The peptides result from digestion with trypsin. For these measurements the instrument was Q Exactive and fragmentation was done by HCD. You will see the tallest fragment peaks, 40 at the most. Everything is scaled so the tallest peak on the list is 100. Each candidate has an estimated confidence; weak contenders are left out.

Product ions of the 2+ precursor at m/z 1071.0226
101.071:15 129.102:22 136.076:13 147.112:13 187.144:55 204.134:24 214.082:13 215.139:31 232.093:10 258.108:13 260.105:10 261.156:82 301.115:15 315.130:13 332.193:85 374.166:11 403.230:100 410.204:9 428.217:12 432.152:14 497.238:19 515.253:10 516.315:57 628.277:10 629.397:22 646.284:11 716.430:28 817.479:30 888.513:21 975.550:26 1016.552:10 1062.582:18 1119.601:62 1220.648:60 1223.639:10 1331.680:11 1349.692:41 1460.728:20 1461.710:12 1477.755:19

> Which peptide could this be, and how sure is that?
TLSGSSMQETGSSATSLLAAGGK
Conf.: confident

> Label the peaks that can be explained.
y1 (147.11) | y2 (204.13) | y3 (261.16) | y4 (332.19) | y5 (403.23) | y6 (516.32) | y7 (629.40) | y8 (716.43) | y9 (817.48) | y10 (888.51) | y11 (975.55) | y12 (1062.58) | y13 (1119.60) | y14 (1220.65) | y15 (1349.69) | y16 (1477.76) | b2 (215.14) | y1-H2O (129.10) | y15-H2O (1331.68) | y16-NH3 (1460.73) | b5-H2O (428.22) | b7-H2O (646.28) | a2 (187.14) | int. SGS-H2O (214.08) | int. SGS (232.09) | int. QE (258.11) | int. MQ (260.11) | Q immonium (101.07)